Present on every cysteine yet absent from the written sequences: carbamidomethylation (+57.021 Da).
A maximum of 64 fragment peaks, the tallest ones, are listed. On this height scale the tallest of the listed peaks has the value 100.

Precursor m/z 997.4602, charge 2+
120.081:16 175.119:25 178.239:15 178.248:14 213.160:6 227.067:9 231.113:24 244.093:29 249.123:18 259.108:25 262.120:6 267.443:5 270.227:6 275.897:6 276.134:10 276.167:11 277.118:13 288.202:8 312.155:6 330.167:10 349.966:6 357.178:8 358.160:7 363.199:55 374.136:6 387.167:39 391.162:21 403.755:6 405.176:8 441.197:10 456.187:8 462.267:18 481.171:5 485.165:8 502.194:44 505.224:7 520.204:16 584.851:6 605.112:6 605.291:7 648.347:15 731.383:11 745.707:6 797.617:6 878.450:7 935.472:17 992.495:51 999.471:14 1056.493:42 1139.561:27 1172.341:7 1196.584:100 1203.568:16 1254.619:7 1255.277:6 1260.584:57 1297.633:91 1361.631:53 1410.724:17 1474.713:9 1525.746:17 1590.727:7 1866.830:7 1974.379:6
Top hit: EFQDLTGFGGFM(ox)WVSTR
ID confidence: confident
Mods: oxidation on M12
Chemical formula: C91H128N22O27S
Precursor mass error: +0.9 ppm
Share of listed intensity explained: 80%
Cleavages seen: 13 of 16
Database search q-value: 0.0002
Precursor neutral mass: 1992.906 Da
Order not shown by the fragments: E1-F2, G10-M12
Marked peaks: immonium F at 120.081, y1 at 175.119, int(QD) at 244.093, a2 at 249.123, b2-18 at 259.108, int(GFG) at 262.120, int(FQ) at 276.134, y2 at 276.167, b2 at 277.118, int(DLT-18) at 312.155, int(DLT) at 330.167, int(QDL) at 357.178, y3 at 363.199, b3-18 at 387.167, int(FQD) at 391.162, b3 at 405.176, y4 at 462.267, b4-18 at 502.194, b4 at 520.204, y5 at 648.347, y6-64 at 731.383, y7-64 at 878.450, y8-64 at 935.472, y9-64 at 992.495, y8 at 999.471, y9 at 1056.493, y10-64 at 1139.561, y11-64 at 1196.584, y10 at 1203.568, y11 at 1260.584, y12-64 at 1297.633, y12 at 1361.631, y13-64 at 1410.724, y13 at 1474.713, y14-64 at 1525.746

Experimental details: Sample species: Prevotella intermedia ATCC 25611 = DSM 20706. Prevotella intermedia was fractionated into membrane, soluble, detergent-extracted inner membrane and outer membrane vesicle samples to characterise its O-glycoproteome. Some membrane and vesicle samples were partially deglycosylated with trifluoromethanesulfonic acid. Proteins were separated by SDS-PAGE into 12 gel segments, digested and analysed by LC-MS/MS. Recorded for this sample: strain: ATCC 25611. Protein digestion was performed with trypsin. MS instrument: Orbitrap Fusion Lumos | fragmentation: HCD.